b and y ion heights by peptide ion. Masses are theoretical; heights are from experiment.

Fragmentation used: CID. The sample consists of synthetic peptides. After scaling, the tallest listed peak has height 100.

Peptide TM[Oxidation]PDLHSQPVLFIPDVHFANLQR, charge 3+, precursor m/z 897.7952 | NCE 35
"303.178","1" y2
"374.709","1" y6 2+
"399.676","2" b7 2+
"416.262","1" y3
"443.238","5" y7 2+
"461.170","1" b4
"463.705","2" b8 2+
"492.772","15" y8 2+
"512.232","2" b9 2+
"530.305","5" y4
"550.286","3" y9 2+
"561.766","7" b10 2+
"574.254","2" b5
"598.812","34" y10 2+
"601.342","11" y5
"618.308","14" b11 2+
"655.354","9" y11 2+
"691.842","26" b12 2+
"711.313","6" b6
"728.888","4" y12 2+
"748.410","27" y6
"785.430","4" y13 2+
"796.911","3" b14 2+
"798.345","7" b7
"834.965","3" y14 2+
"854.424","10" b15 2+
"883.491","17" y15 2+
"885.469","16" y7
"926.404","9" b8
"947.520","3" y16 2+
"972.488","7" b17 2+
"984.537","9" y8
"991.036","6" y17 2+
"1023.456","3" b9
"1046.022","3" b18 2+
"1059.566","23" y18 2+
"1081.541","4" b19 2+
"1099.564","5" y9
"1116.108","5" y19 2+
"1122.525","5" b10
"1138.562","4" b20 2+
"1173.621","3" y20 2+
"1195.104","3" b21 2+
"1196.617","100" y10
"1222.148","44" y21 2+
"1235.609","6" b11
"1259.133","4" b22 2+
"1295.665","5" y22 2+
"1309.701","5" y11
"1382.677","7" b12
"1456.770","3" y12
"1495.761","11" b13
"1707.841","2" b15
"1765.975","1" y15

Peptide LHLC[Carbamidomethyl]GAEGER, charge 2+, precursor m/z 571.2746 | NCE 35
"175.119","1" y1
"251.150","50" b2
"361.183","7" y3
"364.234","30" b3
"490.226","4" y4
"514.733","44" y9 2+
"524.265","6" b4
"561.263","3" y5
"618.284","14" y6
"652.324","3" b6
"778.315","46" y7
"781.366","5" b7
"891.399","100" y8
"967.430","4" b9

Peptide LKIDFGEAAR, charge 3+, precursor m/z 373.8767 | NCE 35
"159.100","8" y3 2+
"175.119","8" y1
"223.622","3" y4 2+
"235.652","2" b4 2+
"242.186","31" b2
"246.156","32" y2
"252.132","14" y5 2+
"309.186","13" b5 2+
"317.193","100" y3
"325.666","10" y6 2+
"337.697","17" b6 2+
"355.270","6" b3
"402.219","45" b7 2+
"437.737","13" b8 2+
"439.722","34" y8 2+
"446.236","53" y4
"470.297","10" b4
"503.257","52" y5
"617.366","16" b5
"650.326","7" y6
"674.387","9" b6
"803.430","6" b7

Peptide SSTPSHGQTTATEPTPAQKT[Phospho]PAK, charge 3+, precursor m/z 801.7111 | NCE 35
"315.203","15" y3
"373.172","1" b4
"376.689","2" y6 2+
"391.675","2" b8 2+
"412.207","12" y7 2+
"442.199","2" b9 2+
"460.734","15" y8 2+
"492.723","2" b10 2+
"496.217","7" y4
"511.258","4" y9 2+
"528.241","4" b11 2+
"559.784","26" y10 2+
"578.765","9" b12 2+
"597.263","7" b6
"624.312","4" y5
"643.286","4" b13 2+
"654.284","3" b7
"674.829","4" y12 2+
"691.813","9" b14 2+
"710.348","69" y13 2+
"742.337","7" b15 2+
"752.370","100" y6
"760.871","15" y14 2+
"782.343","2" b8
"790.863","10" b16 2+
"811.395","2" y15 2+
"823.407","5" y7
"875.425","2" y16 2+
"883.390","3" b9
"890.411","5" b18 2+
"903.935","19" y17 2+
"920.460","38" y8
"954.458","11" b19 2+
"972.465","11" y18 2+
"984.438","3" b10
"1015.981","12" y19 2+
"1021.508","8" y9
"1044.965","4" b20 2+
"1055.475","8" b11
"1064.507","25" y20 2+
"1093.492","1" b21 2+
"1115.031","3" y21 2+
"1118.561","31" y10
"1129.010","8" b22 2+
"1156.523","5" b12
"1285.566","28" b13
"1348.651","1" y12
"1382.618","1" b14
"1483.666","7" b15
"1651.756","1" b17

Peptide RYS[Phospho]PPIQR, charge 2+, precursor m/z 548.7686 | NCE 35
"175.119","4" y1
"303.178","2" y2
"320.172","8" b2
"389.186","87" y6 2+
"461.713","2" b7 2+
"487.170","3" b3
"513.314","5" y4
"610.367","100" y5
"777.365","4" y6
"794.360","2" b6
"922.418","4" b7

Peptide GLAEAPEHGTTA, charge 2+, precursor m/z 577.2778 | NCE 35
"191.103","11" y2
"242.150","11" b3
"292.150","3" y3
"308.140","2" y6 2+
"349.172","14" y4
"356.667","15" y7 2+
"371.193","17" b4
"403.196","18" b8 2+
"442.230","31" b5
"456.707","3" y9 2+
"482.230","4" b10 2+
"486.231","8" y5
"492.225","47" y10 2+
"532.754","100" b11 2+
"539.282","4" b6
"548.767","25" y11 2+
"712.326","74" y7
"783.363","60" y8
"805.384","33" b8
"912.406","35" y9
"963.453","27" b10
"983.443","27" y10

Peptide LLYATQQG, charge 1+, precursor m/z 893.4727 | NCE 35
"332.156","7" y3
"390.239","4" b3
"433.204","15" y4
"461.276","8" b4
"504.241","12" y5
"562.324","17" b5
"667.305","36" y6
"690.382","63" b6
"818.441","100" b7

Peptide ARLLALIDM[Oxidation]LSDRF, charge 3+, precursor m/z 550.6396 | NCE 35
"166.086","4" y1
"263.179","2" b5 2+
"319.169","3" y5 2+
"322.187","3" y2
"376.263","9" b7 2+
"392.687","7" y6 2+
"433.777","5" b8 2+
"437.214","9" y3
"450.200","24" y7 2+
"454.314","4" b4
"506.742","11" y8 2+
"507.294","35" b9 2+
"524.246","43" y4
"525.351","13" b5
"563.284","1" y9 2+
"563.836","16" b10 2+
"598.803","3" y10 2+
"607.352","10" b11 2+
"637.330","14" y5
"638.435","21" b6
"664.866","4" b12 2+
"742.916","100" b13 2+
"751.519","16" b7
"784.366","4" y6
"866.546","5" b8
"899.393","9" y7
"1012.477","2" y8
"1013.581","7" b9

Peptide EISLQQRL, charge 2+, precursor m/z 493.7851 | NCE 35
"243.134","14" b2
"272.664","5" y4 2+
"288.203","33" y2
"329.206","15" y5 2+
"330.166","4" b3
"372.722","65" y6 2+
"416.262","77" y3
"428.238","21" b7 2+
"429.264","3" y7 2+
"443.250","3" b4
"544.320","100" y4
"571.309","4" b5
"657.404","14" y5
"699.367","2" b6
"744.436","60" y6

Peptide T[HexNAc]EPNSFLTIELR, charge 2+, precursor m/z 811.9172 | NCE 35
"288.203","1" y2
"417.246","4" y3
"530.330","1" y4
"595.332","100" y10 2+
"631.377","3" y5
"744.461","3" y6
"891.530","1" y7
"978.562","1" y8
"1189.658","16" y10

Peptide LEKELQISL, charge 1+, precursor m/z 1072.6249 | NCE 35
"371.229","7" b3
"500.271","7" b4
"613.356","16" b5
"741.414","27" b6
"830.498","13" y7
"854.498","100" b7
"941.530","34" b8
"959.541","3" y8